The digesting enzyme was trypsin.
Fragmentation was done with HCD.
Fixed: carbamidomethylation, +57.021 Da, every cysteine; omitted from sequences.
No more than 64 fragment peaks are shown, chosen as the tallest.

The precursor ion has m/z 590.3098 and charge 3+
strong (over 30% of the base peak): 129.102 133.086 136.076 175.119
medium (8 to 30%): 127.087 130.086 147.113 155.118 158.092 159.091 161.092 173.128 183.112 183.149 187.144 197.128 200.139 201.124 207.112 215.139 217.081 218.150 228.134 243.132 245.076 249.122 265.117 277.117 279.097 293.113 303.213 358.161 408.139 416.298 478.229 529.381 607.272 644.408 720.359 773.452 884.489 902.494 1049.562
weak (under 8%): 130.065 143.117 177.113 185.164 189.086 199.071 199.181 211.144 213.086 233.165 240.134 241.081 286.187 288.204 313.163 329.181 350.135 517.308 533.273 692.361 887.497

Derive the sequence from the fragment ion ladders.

A precursor at m/z 590.3098 with charge 3+ means a neutral mass of 1767.908 Da.

y ladder, starting at 19.018 for water plus a proton, read from the C-terminus:
y1 175.119: +156.101 = R
y2 303.213: +128.094 = K
y3 416.298: +113.085 = L/I
y4 529.381: +113.083 = L/I
y5 644.408: +115.027 = D
y6 773.452: +129.044 = E
y7 902.494: +129.042 = E
y8 1049.562: +147.068 = F
Beyond the last y ion, up to the whole peptide (MH+): 719.35 = a stretch that the mass alone does not identify

b series (read from the N-terminus; start 1.007, a proton):
b2 200.139: +199.132 = a gap consistent with A + K
b4 478.229: +278.090 = a gap consistent with D + Y, or F + M, or M + M(+15.99)
b5 607.272: +129.043 = E
b6 720.359: +113.087 = L/I

Together the steps give <199.132><278.090>ELFEEDLLKR, with each open stretch written as its mass. L = Leu or Ile.

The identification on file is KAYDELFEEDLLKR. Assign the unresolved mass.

Gap 199.132 -> KA (199.132)
Gap 278.090 -> YD (278.090)
Its calculated mass is 1767.904 Da, and the precursor gives 1767.908.

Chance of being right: 0.99
Fragment annotation: imm(Y) (136.076); y1-NH3 (158.092); y1 (175.119); b2-NH3 (183.112); b2 (200.139); y2-NH3 (286.187); y2 (303.213); internal-AYD (350.135); internal-DEL (358.161); internal-YDE (408.139); y3 (416.298); b4 (478.229); y4 (529.381); b5 (607.272); y5 (644.408); a6 (692.361); b6 (720.359); y6 (773.452); y7-H2O (884.489); y7 (902.494); y8 (1049.562)